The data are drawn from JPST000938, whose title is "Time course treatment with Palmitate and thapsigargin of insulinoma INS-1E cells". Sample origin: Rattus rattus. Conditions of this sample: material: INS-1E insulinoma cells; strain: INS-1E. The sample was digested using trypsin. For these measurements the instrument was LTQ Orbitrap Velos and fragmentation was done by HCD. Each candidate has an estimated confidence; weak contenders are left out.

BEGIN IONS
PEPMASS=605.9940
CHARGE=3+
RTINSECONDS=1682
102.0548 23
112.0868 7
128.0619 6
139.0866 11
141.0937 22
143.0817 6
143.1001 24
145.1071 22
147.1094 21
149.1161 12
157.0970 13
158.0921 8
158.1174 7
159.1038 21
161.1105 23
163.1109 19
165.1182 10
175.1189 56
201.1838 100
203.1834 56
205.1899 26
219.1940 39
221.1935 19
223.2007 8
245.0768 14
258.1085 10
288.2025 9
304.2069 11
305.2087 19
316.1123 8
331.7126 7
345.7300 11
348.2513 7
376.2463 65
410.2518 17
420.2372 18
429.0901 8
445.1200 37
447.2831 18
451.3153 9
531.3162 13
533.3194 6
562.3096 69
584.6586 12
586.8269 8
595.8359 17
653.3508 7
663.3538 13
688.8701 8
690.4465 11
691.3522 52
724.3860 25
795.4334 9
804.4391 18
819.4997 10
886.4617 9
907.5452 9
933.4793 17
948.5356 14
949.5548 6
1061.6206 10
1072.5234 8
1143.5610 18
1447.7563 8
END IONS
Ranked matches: {"(itraq8)-AADELEEM(ox)K(itraq8)R": "99%"}
Formula: C62[13C]14H130N20[15N]2O26S
Calculated mass: 1814.9658 Da
Bonds covered: 8 of 9
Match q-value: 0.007
Residues whose order the peaks leave open: E7-M8
Peaks accounted for: 562.31 is b3 | 376.25 is b1 | 175.12 is y1 | 691.35 is b4 | 102.05 is Imm-E | 305.21 is tag ion | 447.28 is b2 | 804.44 is b5 | 933.48 is b6 | 948.54 is y5-CH4SO | 663.35 is a4 | 584.66 is precursor-CH4SO+++ | 690.45 is y3-CH4SO | 304.21 is y2++ | 1061.62 is y6-CH4SO | 819.50 is y4-CH4SO | 158.09 is y1-NH3 | 316.11 is int ADE | 112.09 is Imm-R-NH3 | 348.25 is a1 | 949.55 is y5-CH4SO M+1